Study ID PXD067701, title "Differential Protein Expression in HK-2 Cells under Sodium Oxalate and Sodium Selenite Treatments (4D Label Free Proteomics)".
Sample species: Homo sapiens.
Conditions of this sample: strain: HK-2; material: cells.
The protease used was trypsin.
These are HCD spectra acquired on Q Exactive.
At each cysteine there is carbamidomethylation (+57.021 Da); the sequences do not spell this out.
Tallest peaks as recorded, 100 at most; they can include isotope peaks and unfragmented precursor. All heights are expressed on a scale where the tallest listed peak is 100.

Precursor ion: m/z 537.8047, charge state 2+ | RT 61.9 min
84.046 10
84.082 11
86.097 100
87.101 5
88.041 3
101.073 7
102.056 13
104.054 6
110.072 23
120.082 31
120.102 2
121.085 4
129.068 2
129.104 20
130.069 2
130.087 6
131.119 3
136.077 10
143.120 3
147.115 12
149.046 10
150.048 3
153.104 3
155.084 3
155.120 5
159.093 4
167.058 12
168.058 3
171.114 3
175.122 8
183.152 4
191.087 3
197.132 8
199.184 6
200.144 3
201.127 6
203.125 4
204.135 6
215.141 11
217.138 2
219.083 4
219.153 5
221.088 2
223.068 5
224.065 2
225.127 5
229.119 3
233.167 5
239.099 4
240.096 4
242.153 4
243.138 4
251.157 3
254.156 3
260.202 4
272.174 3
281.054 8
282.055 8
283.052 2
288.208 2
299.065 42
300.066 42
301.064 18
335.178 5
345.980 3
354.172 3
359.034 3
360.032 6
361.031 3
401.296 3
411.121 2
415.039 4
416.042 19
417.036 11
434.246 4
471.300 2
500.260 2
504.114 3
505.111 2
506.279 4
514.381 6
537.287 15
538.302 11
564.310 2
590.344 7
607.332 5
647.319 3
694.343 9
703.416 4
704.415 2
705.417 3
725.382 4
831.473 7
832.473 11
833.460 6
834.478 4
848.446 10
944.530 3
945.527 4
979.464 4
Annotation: 84.046 is immonium E-18; 84.082 is immonium K-17; 86.097 is immonium L/I; 87.101 is immonium L/I isotope; 102.056 is a(1); 104.054 is immonium M; 129.104 is y(1)-18; 130.087 is y(1)-17; 147.115 is y(1); 204.135 is y(2); 215.141 is a(2); 225.127 is b(2)-18; 243.138 is b(2); 335.178 is y(3); 354.172 is b(3)-18; 434.246 is y(4); 590.344 is y(6); 703.416 is y(7); 704.415 is y(7) isotope; 832.473 is y(8); 945.527 is y(9)
Rank 1: ELELGVVMGK (confidence 0.95)
Modifications: none
Calculated mass: 1073.5791 Da
Precursor mass error: +14.7 ppm
Intensity explained: 33%
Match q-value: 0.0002
Protein: Oxaloacetate tautomerase FAHD1, mitochondrial (FAHD1, Q6P587)
Position in protein: 68-77
Neutral mass: 1073.595 Da